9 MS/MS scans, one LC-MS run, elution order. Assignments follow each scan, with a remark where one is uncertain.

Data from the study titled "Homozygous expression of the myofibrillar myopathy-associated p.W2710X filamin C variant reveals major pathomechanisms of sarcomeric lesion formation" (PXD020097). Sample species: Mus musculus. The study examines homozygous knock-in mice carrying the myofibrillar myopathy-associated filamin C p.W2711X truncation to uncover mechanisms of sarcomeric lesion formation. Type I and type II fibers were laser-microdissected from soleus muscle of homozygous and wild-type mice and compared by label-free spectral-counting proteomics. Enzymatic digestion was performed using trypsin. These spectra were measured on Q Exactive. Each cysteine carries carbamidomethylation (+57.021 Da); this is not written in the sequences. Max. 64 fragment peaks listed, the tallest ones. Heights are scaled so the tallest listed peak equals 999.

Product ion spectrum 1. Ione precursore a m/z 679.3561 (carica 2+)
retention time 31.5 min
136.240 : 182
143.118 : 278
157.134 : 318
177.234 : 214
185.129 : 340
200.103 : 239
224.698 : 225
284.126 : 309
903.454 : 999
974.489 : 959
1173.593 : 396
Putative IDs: {"AIAQASK(fo)EAGVER": 0.35}
Peak labels:
903.454: y8+
974.489: y9+
1173.593: y11+
185.129: b2+
157.134: a2+
200.103: internal AQ

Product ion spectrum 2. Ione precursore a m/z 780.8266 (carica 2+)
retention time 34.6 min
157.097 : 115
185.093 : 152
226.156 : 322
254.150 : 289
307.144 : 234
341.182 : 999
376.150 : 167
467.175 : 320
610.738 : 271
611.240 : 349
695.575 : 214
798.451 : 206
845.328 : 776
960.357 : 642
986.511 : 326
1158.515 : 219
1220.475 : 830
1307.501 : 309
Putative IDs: {"K(fo)PSPYDGGTYCCK": 0.80, "(fo)-KPSPYDGGTYCCK": 0.10}
The peaks do not settle the modification site.
From protein: Myosin-binding protein C, slow-type (Mybpc1, A0A571BEN1); Residues: 1077-1089
Peak labels (top candidate):
307.144: y2+
467.175: y3+
845.328: y7+
960.357: y8+
1220.475: y10+
610.738: y10++
1307.501: y11+
254.150: b2+
341.182: b3+
226.156: a2+
157.097: internal PS-CO
185.093: internal PS
376.150: internal PYD
611.240: y10++ isotope

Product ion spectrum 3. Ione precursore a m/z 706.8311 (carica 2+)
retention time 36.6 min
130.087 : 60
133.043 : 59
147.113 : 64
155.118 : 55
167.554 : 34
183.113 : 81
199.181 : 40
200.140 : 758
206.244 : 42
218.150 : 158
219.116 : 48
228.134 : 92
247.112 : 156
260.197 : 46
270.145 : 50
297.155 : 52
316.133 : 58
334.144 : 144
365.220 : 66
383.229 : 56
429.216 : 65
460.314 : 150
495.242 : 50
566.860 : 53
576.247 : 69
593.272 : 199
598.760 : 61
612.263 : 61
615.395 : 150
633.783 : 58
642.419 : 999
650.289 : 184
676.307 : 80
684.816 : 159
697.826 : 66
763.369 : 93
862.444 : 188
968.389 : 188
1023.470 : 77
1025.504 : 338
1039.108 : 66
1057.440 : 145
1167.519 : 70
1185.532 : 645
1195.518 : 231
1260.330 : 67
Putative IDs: {"NICYVITHGDAK plus a sodium ion in place of a proton (+21.982 Da), site not determined": 0.90}
Peak labels:
147.113: y1+
218.150: y2+
862.444: y8+
1025.504: y9+
1185.532: y10+
593.272: y10++
228.134: b2+
1195.518: b10+
633.783: b11++
130.087: y1-NH3+
1167.519: y10-H2O+
200.140: a2+
697.826: prec-H2O++
133.043: imm C(cam)

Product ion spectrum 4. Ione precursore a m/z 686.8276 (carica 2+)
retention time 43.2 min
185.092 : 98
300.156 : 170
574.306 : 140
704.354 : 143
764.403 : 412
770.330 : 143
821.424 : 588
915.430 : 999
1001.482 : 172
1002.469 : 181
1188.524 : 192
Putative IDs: {"IADASPDEGWK(fo)R": 0.40}
Peak labels:
574.306: y4+
915.430: y7+
1002.469: y8+
1188.524: y10+
300.156: b3+
185.092: internal SP

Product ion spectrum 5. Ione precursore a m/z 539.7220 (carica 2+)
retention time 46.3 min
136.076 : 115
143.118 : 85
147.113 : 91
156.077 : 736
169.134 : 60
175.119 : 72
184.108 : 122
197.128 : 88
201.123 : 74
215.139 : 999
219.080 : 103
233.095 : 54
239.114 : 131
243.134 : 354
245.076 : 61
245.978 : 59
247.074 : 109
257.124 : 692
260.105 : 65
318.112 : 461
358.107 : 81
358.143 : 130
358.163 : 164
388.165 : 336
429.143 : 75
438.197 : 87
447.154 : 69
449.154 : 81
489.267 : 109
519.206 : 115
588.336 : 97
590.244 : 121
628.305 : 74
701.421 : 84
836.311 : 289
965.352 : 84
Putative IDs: {"IEDMAMMTH": 0.50, "LEDMAMMTH": 0.50}
Mass alone cannot separate the I and L versions.
Peak labels (top candidate):
156.077: y1+
257.124: y2+
388.165: y3+
519.206: y4+
260.105: y4++
590.244: y5+
836.311: y7+
965.352: y8+
243.134: b2+
358.163: b3+
239.114: y2-H2O+
215.139: a2+
219.080: internal DM-CO
233.095: internal MT
245.076: internal ED
247.074: internal DM
318.112: internal DMA
447.154: internal EDMA
449.154: internal DMAM

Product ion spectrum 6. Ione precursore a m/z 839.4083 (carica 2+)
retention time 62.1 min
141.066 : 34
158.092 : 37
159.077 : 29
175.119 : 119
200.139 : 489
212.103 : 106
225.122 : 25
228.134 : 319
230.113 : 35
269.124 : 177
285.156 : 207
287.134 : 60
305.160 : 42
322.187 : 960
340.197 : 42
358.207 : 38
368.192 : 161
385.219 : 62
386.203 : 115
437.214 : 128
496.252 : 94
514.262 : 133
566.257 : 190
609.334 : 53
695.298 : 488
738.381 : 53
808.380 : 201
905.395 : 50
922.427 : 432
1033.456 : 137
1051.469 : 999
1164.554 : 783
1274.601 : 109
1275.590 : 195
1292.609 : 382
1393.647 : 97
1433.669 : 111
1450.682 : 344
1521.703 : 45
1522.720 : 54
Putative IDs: {"K(fo)AGTQIENIEEDFR": 0.90}
Error: +0.9 ppm; Matched intensity: 96%; Backbone bonds with an ion: 12 of 13
Peak labels:
175.119: y1+
322.187: y2+
437.214: y3+
566.257: y4+
695.298: y5+
808.380: y6+
922.427: y7+
1051.469: y8+
1164.554: y9+
1292.609: y10+
1393.647: y11+
1450.682: y12+
228.134: b2+
285.156: b3+
386.203: b4+
514.262: b5+
158.092: y1-NH3+
305.160: y2-NH3+
905.395: y7-NH3+
1033.456: y8-H2O+
1274.601: y10-H2O+
1275.590: y10-NH3+
368.192: b4-H2O+
496.252: b5-H2O+
609.334: b6-H2O+
738.381: b7-H2O+
200.139: a2+
358.207: a4+
141.066: internal GT-H2O
159.077: internal GT
212.103: internal TQ-H2O
230.113: internal TQ
269.124: internal GTQ-H2O
287.134: internal GTQ

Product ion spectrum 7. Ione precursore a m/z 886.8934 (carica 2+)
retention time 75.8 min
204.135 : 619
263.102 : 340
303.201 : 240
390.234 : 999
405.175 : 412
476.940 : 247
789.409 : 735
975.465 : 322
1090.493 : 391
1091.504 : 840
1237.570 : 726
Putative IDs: unknown

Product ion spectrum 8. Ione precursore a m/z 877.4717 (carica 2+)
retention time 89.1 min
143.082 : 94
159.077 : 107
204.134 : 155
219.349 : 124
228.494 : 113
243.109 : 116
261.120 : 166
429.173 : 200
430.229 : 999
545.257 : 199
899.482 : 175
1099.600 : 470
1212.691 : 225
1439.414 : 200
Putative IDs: {"DAGQGLLTVQILDPEGK": 0.90}
Error: +1.7 ppm; Matched intensity: 79%; Backbone bonds with an ion: 7 of 16; From protein: Filamin-C (Flnc, Q8VHX6); Residues: 1569-1585
Peak labels:
204.134: y2+
430.229: y4+
545.257: y5+
899.482: y8+
1099.600: y10+
1212.691: y11+
429.173: b5+
159.077: a2+
243.109: internal GQG

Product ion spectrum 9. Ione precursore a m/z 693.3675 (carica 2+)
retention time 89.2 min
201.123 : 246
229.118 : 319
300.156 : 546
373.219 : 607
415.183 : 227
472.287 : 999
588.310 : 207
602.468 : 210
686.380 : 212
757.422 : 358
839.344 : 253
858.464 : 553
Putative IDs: {"(fo)-SLADLTAVDVPTR": 0.80, "S(fo)LADLTAVDVPTR": 0.05}
The peaks do not settle the modification site.
From protein: NADH dehydrogenase [ubiquinone] iron-sulfur protein 3, mitochondrial (Ndufs3, Q9DCT2); Residues: 109-121
Peak labels (top candidate):
373.219: y3+
472.287: y4+
686.380: y6+
757.422: y7+
858.464: y8+
229.118: b2+
300.156: b3+
415.183: b4+
201.123: a2+